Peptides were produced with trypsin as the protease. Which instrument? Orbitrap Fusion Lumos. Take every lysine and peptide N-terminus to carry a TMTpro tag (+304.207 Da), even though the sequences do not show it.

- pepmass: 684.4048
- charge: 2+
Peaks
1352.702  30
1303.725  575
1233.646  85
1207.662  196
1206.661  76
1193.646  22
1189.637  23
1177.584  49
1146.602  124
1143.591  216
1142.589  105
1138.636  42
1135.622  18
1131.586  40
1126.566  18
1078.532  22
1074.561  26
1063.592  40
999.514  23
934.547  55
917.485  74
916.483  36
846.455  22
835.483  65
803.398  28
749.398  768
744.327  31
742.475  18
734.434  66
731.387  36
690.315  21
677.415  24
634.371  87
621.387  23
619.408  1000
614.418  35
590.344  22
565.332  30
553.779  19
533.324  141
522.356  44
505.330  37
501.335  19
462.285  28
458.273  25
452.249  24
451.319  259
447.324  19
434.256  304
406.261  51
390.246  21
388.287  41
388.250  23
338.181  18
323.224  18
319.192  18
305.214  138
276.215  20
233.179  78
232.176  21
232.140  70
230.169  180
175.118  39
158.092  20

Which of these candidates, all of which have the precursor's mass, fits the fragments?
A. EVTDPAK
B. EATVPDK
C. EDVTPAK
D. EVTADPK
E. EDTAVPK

Best fit: A
b and y ions matched: 12 for A, 4 for B, 8 for C, 8 for D and 4 for E.

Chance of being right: 0.99
Peak identities:
cleaved tag: 305.214
a_1: 406.261
b_1: 434.256
y_1: 451.319
a_2: 505.330
y_2: 522.356
b_2: 533.324
y_3: 619.408
b_3: 634.371
b_4-18: 731.387
y_4: 734.434
b_4: 749.398
y_5: 835.483
b_5: 846.455
b_6: 917.485
y_6: 934.547